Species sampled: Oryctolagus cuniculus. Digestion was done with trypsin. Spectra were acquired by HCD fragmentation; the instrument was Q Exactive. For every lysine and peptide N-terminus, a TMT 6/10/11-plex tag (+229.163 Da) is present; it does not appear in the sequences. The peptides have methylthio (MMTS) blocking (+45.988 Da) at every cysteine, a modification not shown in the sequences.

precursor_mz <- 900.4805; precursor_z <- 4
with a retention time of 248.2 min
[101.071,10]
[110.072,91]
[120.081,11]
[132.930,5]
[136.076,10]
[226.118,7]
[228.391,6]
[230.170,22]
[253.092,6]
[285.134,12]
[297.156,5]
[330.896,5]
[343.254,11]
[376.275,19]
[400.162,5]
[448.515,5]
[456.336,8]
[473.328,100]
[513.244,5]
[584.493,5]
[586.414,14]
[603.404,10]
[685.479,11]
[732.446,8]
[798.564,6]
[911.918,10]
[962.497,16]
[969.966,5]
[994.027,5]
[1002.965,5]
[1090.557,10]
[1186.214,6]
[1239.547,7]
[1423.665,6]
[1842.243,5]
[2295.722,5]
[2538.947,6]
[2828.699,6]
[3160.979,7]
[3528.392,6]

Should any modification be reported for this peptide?
Negative.

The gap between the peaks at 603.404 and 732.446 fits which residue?
Delta = 129.042; match: glutamate (E) (residue mass 129.043).

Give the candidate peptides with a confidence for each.
IIFEDDQCLAFHDISPQAPTHFLVIPK
Match confidence: 99%

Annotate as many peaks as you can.
101.071 Q immonium
110.072 H immonium
120.081 F immonium
226.118 internal PQ
230.170 cleaved tag
253.092 internal HD
285.134 internal FH
297.156 internal PQA
343.254 b1
376.275 y1
400.162 internal FHD
456.336 b2
473.328 y2
513.244 internal FHDI
586.414 y3
603.404 b3
685.479 y4
732.446 b4
798.564 y5
911.918 b13++
962.497 b6
1002.965 b15-H2O++
1090.557 b7
1239.547 b8
1423.665 b10

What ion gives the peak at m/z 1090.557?
Peak at m/z 1090.557, assigned b7: the first 7 residues (IIFEDDQ), charge 1+.